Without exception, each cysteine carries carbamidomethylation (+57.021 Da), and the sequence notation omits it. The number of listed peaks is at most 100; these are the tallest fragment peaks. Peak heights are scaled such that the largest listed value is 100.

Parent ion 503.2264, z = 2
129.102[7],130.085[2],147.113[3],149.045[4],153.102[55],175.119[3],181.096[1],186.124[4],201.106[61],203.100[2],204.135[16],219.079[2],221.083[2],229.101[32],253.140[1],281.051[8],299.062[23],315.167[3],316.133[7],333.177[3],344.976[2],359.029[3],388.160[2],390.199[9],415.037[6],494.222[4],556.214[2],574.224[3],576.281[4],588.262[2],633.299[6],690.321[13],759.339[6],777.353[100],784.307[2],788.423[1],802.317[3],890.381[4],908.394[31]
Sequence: PMSGGWGEGK (very high, 99%)
Modified residues: none
Calculated monoisotopic mass: 1004.4386 Da
Error: -0.3 ppm
Backbone bonds with an ion: 9 of 9
Source protein: Amyloid beta precursor protein binding family B member 1 (APBB1, O00213)
Protein's organism: Homo sapiens
Measured neutral mass: 1004.438 Da
Ion assignments: y8 = 777.353 | a2 = 201.106 | b2 = 229.101 | y9 = 908.394 | y2 = 204.135 | y7 = 690.321 | y4 = 390.199 | y1-H2O = 129.102 | b3 = 316.133 | y6 = 633.299 | y8-H2O = 759.339 | parent-H2O(2+) = 494.222 | y9-H2O = 890.381 | y2-H2O = 186.124 | y5 = 576.281 | y1 = 147.113 | b8 = 802.317 | y3-H2O = 315.167 | y3 = 333.177 | SGGW internal = 388.160 | MS internal = 219.079 | y1-NH3 = 130.085 | b8-H2O = 784.307

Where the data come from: Source species: Homo sapiens. The technique used to fragment the peptides was HCD.